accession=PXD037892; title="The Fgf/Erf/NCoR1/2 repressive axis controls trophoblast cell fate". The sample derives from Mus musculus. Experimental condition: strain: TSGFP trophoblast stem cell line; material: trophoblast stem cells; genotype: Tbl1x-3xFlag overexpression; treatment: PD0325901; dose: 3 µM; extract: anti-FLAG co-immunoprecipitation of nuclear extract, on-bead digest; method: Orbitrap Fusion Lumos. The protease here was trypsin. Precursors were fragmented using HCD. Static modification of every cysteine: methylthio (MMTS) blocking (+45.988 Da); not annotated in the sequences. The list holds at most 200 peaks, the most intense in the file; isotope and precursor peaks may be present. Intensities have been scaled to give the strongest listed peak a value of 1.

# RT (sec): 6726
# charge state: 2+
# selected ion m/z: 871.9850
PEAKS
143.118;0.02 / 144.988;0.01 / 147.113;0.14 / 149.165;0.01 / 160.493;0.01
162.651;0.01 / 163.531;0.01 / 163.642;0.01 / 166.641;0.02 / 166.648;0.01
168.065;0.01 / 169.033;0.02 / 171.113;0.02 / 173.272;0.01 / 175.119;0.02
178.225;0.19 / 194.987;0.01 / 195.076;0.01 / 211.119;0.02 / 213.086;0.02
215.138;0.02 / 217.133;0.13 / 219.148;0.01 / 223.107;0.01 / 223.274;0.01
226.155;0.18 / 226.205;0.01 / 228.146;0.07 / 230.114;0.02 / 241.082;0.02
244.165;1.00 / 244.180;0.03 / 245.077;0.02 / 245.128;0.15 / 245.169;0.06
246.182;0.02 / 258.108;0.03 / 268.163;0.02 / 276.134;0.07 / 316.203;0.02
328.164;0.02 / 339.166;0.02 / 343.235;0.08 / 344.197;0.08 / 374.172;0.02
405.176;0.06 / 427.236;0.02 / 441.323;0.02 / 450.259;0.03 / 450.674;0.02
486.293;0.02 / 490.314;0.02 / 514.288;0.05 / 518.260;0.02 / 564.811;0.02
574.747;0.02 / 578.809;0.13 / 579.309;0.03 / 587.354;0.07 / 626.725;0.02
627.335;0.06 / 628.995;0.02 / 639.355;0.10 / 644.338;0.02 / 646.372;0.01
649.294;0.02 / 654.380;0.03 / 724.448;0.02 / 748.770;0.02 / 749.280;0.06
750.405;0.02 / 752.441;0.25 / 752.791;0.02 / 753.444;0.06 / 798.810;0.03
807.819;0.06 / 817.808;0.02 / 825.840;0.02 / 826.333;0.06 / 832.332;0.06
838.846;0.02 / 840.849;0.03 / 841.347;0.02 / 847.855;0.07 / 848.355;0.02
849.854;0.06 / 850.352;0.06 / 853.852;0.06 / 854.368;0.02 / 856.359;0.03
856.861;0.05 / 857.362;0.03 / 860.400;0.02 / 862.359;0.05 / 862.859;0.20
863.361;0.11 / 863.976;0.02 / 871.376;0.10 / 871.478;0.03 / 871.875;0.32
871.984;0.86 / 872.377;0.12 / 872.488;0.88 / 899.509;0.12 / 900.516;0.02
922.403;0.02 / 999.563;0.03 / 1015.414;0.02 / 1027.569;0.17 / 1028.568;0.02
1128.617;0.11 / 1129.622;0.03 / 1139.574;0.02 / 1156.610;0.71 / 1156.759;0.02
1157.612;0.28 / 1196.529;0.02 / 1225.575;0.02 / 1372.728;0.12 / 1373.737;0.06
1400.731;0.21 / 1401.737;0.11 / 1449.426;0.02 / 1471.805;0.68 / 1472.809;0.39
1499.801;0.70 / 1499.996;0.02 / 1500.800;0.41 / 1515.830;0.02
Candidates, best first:
#1 ARPNTVIFQEPFVPK, 0.99
Modified residues: none; Theoretical neutral mass: 1741.9515 Da; Intensity explained: 75%; Bond coverage: 10 of 14; From protein: Targeting protein for Xklp2 (Tpx2, A2APB8); Position in protein: 626-640; Observed mass: 1741.955 Da; Residues whose order the peaks leave open: A1-R2, P3-V6
Fragment annotation: y1 (147.113); b2-NH3 (211.119); PF-CO internal (217.133); y2-H2O (226.155); b2 (228.146); QE-CO internal (230.114); y2 (244.165); PF internal (245.128); QE internal (258.108); FQ internal (276.134); y3 (343.235); PFV internal (344.197); EPF internal (374.172); FQE internal (405.176); b8++ (450.259); b9++ (514.288); IFQE internal (518.260); b10++ (578.809); b10++ isotope (579.309); y5 (587.354); b11++ (627.335); b6 (639.355); a7 (724.448); b13++ (750.405); b7 (752.441); b7 isotope (753.444); prec++ (871.984); prec++ isotope (872.488); b8 (899.509); b8 isotope (900.516); b9 (1027.569); b9 isotope (1028.568); a10 (1128.617); a10 isotope (1129.622); b10-NH3 (1139.574); b10 (1156.610); b10 isotope (1157.612); a12 (1372.728); a12 isotope (1373.737); b12 (1400.731); b12 isotope (1401.737); a13 (1471.805); a13 isotope (1472.809); b13 (1499.801); b13 isotope (1500.800); y13 (1515.830)